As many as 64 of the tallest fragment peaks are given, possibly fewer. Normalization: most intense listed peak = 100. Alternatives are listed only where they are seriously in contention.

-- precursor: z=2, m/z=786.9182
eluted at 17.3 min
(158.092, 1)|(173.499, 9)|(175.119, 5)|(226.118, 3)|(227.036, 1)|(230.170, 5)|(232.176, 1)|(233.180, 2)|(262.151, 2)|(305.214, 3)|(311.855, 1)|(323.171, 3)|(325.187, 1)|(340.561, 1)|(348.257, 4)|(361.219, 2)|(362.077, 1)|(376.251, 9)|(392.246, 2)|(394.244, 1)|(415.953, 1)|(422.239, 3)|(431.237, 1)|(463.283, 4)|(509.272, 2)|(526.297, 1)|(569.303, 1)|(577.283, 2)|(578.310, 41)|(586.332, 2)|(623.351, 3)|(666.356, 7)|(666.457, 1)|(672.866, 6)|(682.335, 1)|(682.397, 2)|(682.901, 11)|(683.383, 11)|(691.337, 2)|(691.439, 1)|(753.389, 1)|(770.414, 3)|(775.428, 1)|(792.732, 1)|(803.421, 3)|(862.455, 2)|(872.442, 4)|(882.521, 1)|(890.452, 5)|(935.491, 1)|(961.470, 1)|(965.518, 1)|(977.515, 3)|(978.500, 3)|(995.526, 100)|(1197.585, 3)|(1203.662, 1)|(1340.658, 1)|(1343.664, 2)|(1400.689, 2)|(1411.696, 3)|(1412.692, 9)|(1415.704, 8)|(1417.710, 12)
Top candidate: (tmtpro)-ASDPQSPPQVSR
Certainty: high
Next best: none
Theoretical neutral mass: 1571.8228 Da; Mass error: -0.6 ppm; Matched intensity: 69%; Backbone bonds with an ion: 9 of 11; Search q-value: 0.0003; Taxon: Rattus norvegicus; Observed mass: 1571.822 Da
Peaks accounted for:
158.092,y1-17
175.119,y1
226.118,internal PQ
262.151,y2
305.214,tag ion
323.171,internal PPQ
325.187,internal PQV
348.257,a1
361.219,y3
376.251,b1
422.239,internal PPQV
463.283,b2
509.272,internal PPQVS
569.303,y5-17
578.310,b3
586.332,y5
666.356,y6-17
683.383,y6
753.389,y7-17
770.414,y7
775.428,a5
803.421,b5
862.455,a6
872.442,b6-18
890.452,b6
977.515,y9-18
978.500,y9-17
995.526,y9
1197.585,y11

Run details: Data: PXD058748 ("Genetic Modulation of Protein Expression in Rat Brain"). The sample analysed here came from Rattus norvegicus. Sample details: material: whole brain. Digest: trypsin. MS2 spectra: HCD, acquired on Orbitrap Fusion.